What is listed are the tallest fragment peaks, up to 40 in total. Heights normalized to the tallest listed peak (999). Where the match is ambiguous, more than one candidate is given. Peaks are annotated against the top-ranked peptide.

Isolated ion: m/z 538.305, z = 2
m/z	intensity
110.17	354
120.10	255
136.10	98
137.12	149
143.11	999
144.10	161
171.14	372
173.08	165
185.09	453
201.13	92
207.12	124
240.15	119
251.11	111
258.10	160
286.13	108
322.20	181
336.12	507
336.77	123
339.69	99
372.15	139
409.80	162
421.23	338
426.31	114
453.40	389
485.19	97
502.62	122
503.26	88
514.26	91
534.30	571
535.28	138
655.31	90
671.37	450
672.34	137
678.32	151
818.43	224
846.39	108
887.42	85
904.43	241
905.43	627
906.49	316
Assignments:
y1 +R[Label:13C(6)15N(4)]: 185.09
y2 +H: 322.20
y3 +V: 421.23
y4 +L: 534.30
y5 +H: 671.37
y5++: 336.12
y6 +F: 818.43
y6++: 409.80
y7 +S: 905.43
y7++: 453.40
y8++ +V: 503.26
b2 +AV: 171.14
b3 +S: 258.10
b6 +FHL: 655.31
y7-H2O: 887.42
b3-H2O: 240.15
a2: 143.11
a5: 514.26
immonium H: 110.17
immonium F: 120.10
y4 13C: 535.28
y5 13C: 672.34
y7 13C: 906.49
Possible identities:
* AVSFHLVHR[Label:13C(6)15N(4)] 99%
Modifications: a heavy SILAC label on R9
Formula: C43[13C]6H76N12[15N]4O11
Monoisotopic mass: 1074.5962 Da
From protein: Protein LTV1 homolog (LTV1, Q96GA3)
Observed mass: 1074.595 Da

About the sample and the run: The sample under study is from Homo sapiens. Instrument for these spectra: Orbitrap Fusion. Low-resolution MS/MS; allow 0.5 m/z on fragment masses.